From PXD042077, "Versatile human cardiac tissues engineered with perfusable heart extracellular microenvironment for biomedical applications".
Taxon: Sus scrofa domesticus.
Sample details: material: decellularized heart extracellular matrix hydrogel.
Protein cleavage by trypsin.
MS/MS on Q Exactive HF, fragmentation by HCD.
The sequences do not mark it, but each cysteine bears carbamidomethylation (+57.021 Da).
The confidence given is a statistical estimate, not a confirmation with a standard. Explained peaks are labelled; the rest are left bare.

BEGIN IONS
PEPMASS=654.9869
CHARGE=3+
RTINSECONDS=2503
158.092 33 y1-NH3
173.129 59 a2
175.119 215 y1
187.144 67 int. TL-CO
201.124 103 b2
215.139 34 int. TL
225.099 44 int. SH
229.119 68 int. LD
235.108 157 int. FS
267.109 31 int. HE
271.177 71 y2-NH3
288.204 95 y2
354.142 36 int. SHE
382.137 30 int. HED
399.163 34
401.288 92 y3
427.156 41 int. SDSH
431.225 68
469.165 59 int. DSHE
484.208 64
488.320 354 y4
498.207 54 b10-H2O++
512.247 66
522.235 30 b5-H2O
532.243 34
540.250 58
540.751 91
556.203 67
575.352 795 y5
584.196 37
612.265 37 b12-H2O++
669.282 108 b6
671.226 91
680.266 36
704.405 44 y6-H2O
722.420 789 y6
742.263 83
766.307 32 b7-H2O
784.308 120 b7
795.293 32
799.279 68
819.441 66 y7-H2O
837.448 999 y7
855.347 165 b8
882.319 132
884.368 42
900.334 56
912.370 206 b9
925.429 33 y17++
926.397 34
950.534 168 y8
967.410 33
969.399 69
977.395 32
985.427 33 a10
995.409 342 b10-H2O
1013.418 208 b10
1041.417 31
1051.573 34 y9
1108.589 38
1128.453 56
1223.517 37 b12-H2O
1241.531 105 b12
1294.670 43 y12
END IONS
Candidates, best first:
#1 ISDSHEDAGTLDFSSLLR	99%
Modified residues: none; Elemental formula: C83H131N23O32; Precursor error: +3.0 ppm; Explained intensity: 82%; Precursor neutral mass: 1961.939 Da; Stretches of unproven order: D3-E6